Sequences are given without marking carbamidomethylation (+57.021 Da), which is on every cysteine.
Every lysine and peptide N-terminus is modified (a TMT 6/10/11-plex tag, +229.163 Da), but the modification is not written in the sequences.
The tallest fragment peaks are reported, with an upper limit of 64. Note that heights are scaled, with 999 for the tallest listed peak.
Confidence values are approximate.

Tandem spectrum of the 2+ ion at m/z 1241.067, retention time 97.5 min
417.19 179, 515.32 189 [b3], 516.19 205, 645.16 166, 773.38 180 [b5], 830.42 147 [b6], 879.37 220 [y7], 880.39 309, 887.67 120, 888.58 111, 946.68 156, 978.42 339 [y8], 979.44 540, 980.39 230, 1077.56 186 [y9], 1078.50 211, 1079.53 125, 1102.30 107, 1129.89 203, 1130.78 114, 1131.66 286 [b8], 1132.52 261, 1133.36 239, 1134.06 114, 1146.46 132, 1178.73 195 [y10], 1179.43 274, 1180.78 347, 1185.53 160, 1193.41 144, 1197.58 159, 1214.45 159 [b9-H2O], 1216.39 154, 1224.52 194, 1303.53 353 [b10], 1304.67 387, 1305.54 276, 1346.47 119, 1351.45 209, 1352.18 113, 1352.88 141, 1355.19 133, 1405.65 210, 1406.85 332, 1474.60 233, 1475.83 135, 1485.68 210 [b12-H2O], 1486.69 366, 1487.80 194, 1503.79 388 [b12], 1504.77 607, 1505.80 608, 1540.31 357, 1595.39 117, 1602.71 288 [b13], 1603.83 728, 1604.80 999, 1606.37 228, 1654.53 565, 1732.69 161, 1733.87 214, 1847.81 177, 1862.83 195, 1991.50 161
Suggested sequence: DAVEEGDWTATVVDQQDCTL - fairly confident, 90%
Modified residues: only the fixed ones | Molecular formula: C101[13C]4H162N25[15N]O41S | Share of listed intensity explained: 20% | From protein: Protein-glutamine gamma-glutamyltransferase 2 (TGM2, P21980) | Organism: Homo sapiens | Specificity: one end was not made by the enzyme

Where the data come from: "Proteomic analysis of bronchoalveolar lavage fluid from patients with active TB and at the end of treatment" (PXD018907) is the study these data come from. The sample is from Homo sapiens. Recorded for this sample: material: bronchoalveolar lavage fluid supernatant; mixed groups: active TB pretreatment and end of treatment in one TMT set; extract: albumin and IgG depleted, C18 StageTip fractionated peptides; fraction: fraction 1. Proteolysis: trypsin. Which instrument and fragmentation? Orbitrap Fusion Lumos and CID. Fragments were measured at unit resolution, so match them within 0.5 m/z.